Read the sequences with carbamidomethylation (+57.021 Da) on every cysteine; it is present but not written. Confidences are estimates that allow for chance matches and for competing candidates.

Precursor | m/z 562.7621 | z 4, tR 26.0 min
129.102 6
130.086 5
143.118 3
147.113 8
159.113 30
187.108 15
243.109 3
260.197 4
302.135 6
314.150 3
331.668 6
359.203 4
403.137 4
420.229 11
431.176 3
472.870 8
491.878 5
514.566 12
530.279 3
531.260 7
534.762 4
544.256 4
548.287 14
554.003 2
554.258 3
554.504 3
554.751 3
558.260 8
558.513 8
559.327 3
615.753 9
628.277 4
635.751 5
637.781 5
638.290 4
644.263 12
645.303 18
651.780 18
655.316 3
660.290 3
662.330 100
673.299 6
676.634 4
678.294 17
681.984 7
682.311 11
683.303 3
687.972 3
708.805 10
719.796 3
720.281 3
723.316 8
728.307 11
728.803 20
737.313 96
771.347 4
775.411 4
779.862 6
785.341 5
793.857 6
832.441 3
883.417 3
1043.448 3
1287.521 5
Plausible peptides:
  SVDECKGHQGGFNGLNQCLK (99%)
Modified residues: only the fixed ones; Chemical formula: C92H146N30O32S2; Calculated mass: 2247.0161 Da; Intensity explained: 72%; Bonds covered: 11 of 19; Observed mass: 2247.019 Da; Order not shown by the fragments: S1-V2, C5-F12
Fragment annotation: 129.102 -> y1-H2O; 130.086 -> y1-NH3; 147.113 -> y1; 159.113 -> a2; 187.108 -> b2; 243.109 -> int. NQ; 260.197 -> y2; 302.135 -> b3; 331.668 -> y5++; 403.137 -> int. NQC; 420.229 -> y3; 431.176 -> b4; 472.870 -> b13+++; 491.878 -> b14+++; 530.279 -> y4-H2O; 531.260 -> y4-NH3; 548.287 -> y4; 558.260 -> precursor-H2O++++; 558.513 -> precursor-H2O++++ isotope; 645.303 -> y5-NH3; 651.780 -> b12++; 662.330 -> y5; 708.805 -> b13++; 728.307 -> b14-H2O++; 728.803 -> b14-NH3++; 737.313 -> b14++; 775.411 -> y6; 785.341 -> b15-NH3++; 793.857 -> b15++; 832.441 -> y7

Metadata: The fragments were produced by HCD. These are synthetic peptides, not a digest.